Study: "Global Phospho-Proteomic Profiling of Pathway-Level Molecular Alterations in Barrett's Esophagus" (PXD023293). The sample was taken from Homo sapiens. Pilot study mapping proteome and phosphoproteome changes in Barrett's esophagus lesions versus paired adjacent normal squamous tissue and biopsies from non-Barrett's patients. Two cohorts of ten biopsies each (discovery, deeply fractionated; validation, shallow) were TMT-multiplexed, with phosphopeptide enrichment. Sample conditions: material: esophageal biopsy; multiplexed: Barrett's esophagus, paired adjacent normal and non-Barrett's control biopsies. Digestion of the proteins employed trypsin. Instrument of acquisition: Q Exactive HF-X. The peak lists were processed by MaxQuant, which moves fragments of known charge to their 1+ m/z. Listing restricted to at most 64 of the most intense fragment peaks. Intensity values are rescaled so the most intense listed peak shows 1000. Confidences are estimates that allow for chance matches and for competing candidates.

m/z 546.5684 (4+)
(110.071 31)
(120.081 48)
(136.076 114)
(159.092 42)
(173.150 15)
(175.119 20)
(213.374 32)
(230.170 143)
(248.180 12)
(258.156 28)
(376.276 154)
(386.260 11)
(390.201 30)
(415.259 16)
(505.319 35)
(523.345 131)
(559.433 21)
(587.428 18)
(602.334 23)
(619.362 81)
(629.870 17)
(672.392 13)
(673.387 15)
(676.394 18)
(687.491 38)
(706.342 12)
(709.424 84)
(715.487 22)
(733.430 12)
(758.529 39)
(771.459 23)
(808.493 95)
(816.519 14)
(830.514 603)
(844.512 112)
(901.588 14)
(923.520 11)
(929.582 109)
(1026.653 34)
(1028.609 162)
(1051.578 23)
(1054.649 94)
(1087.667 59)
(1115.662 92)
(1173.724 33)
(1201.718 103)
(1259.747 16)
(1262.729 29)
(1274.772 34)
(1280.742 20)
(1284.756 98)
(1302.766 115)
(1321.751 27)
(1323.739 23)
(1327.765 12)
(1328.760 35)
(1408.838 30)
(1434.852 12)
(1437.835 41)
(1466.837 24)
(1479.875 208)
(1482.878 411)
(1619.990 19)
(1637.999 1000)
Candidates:
1. (+229.16)-C(+57.02)PK(+229.16)PLFTYVNEK(+229.16) (0.99)
Modifications: a TMT 6/10/11-plex tag on the N-terminus, carbamidomethylation on C1, a TMT 6/10/11-plex tag on K3 and a TMT 6/10/11-plex tag on K12; Intensity explained: 25%; Bonds covered: 8 of 11; Protein match: Uridylate-specific endoribonuclease (ENDOU, P21128); Residues: 181-192; Protein's organism: Homo sapiens; Neutral mass: 2182.244 Da; Stretches of unproven order: P2-K3, P4-L5, Y8-V9
Peak identities: [(376.276, "y(1)+"), (230.170, "cleaved tag"), (1302.766, "b(7)+"), (136.076, "imm Y"), (844.512, "b(3)+"), (1201.718, "b(6)+"), (1284.756, "b(7)-H2O+"), (1054.649, "b(5)+"), (619.362, "y(3)+"), (120.081, "imm F"), (505.319, "y(2)+"), (1274.772, "a(7)+"), (1026.653, "a(5)+"), (1173.724, "a(6)+"), (390.201, "b(1)+"), (602.334, "y(3)-NH3+"), (816.519, "a(3)+")]